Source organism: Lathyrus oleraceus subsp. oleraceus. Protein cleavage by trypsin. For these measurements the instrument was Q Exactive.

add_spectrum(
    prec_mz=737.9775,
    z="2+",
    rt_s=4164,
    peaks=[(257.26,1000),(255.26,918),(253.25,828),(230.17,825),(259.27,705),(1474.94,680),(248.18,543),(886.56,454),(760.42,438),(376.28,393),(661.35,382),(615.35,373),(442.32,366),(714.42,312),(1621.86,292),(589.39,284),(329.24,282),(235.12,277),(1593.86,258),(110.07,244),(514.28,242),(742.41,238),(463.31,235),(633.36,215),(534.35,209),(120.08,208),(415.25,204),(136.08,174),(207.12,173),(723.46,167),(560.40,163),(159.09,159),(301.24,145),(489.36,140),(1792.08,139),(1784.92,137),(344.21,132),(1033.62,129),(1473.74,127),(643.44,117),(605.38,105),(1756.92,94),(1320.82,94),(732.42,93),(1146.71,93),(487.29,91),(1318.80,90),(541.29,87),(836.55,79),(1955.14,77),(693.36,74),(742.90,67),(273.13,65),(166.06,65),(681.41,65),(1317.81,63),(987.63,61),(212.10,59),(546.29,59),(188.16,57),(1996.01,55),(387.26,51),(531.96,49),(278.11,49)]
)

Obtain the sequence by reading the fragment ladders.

The precursor ion (m/z 737.9775, charge 2+) has a neutral mass of 1473.940 Da.

y ions in order from the C-terminus, measured from water plus a proton (19.018):
y1 376.28: +357.26 = K(+229.16)
y2 463.31: +87.03 = S
y3 534.35: +71.04 = A
y4 605.38: +71.03 = A
y(n) 886.56: +281.18 = a gap that this step does not resolve
y(n) 1033.62: +147.06 = F
y(n) 1146.71: +113.09 = L/I
Taking the last y ion from MH+ leaves 328.24 = V with the terminal +229.16

Beginning at a proton (1.007), read the b ions from the N-terminus:
b1 329.24: +328.23 = V with the terminal +229.16
b2 442.32: +113.08 = L/I
b3 589.39: +147.07 = F

Putting the steps together: [+229.1629]-VLF<gap 281.18>AASK[+229.1629]. This is not a full sequence. Read L as L or I.

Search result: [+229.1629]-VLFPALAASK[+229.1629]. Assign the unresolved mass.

Gap 281.18 -> PAL (281.174)
Whole peptide: calculated 1473.932 Da, measured 1473.940.

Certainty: 99%
Labelled peaks: tag ion at 230.17, p at 1474.94, y7 at 886.56, y1 at 376.28, b2 at 442.32, b3 at 589.39, b1 at 329.24, y2 at 463.31, y3 at 534.35, F immonium at 120.08, a1 at 301.24, y8 at 1033.62, y4 at 605.38, y9 at 1146.71